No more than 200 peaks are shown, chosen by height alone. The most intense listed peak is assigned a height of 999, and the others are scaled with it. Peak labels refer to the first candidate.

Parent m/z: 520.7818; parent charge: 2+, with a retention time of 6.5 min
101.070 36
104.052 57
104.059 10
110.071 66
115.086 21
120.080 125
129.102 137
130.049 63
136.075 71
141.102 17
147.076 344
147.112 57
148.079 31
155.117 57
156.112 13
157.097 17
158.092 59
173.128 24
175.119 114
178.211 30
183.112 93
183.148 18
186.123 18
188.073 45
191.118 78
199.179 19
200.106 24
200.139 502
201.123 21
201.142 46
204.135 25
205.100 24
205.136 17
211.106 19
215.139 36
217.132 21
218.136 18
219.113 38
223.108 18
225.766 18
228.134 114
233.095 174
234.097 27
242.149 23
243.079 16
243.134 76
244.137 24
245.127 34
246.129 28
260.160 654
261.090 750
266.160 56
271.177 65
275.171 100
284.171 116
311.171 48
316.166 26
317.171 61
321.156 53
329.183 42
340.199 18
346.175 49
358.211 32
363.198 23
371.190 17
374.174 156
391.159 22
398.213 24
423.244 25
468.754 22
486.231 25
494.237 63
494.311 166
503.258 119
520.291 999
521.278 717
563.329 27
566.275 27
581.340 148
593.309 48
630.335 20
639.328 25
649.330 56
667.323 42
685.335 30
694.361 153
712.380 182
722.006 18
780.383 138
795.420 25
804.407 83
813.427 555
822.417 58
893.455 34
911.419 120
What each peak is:
mz,ion
104.05,imm(M)
110.07,imm(H)
129.10,y1-H2O
147.11,y1
200.14,a2
201.14,a2 13C
211.11,b2-NH3
228.13,b2
266.16,y2-H2O
284.17,y2
311.17,b3-H2O
329.18,b3
398.21,y7-H2O++
494.31,y4
563.33,y5-H2O
581.34,y5
712.38,y6
795.42,y7-H2O
813.43,y7
Best candidate: NLTMSPLHK
How sure: 0.99
Alternative assignments: n/a
Mods: none
Molecular formula: C45H77N13O13S
Theoretical neutral mass: 1039.5485 Da
Explained intensity: 26%
Bond coverage: 6 of 8
Precursor neutral mass: 1039.549 Da

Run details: The proteins underwent trypsin digestion. Acquisition was done on Orbitrap Fusion Lumos.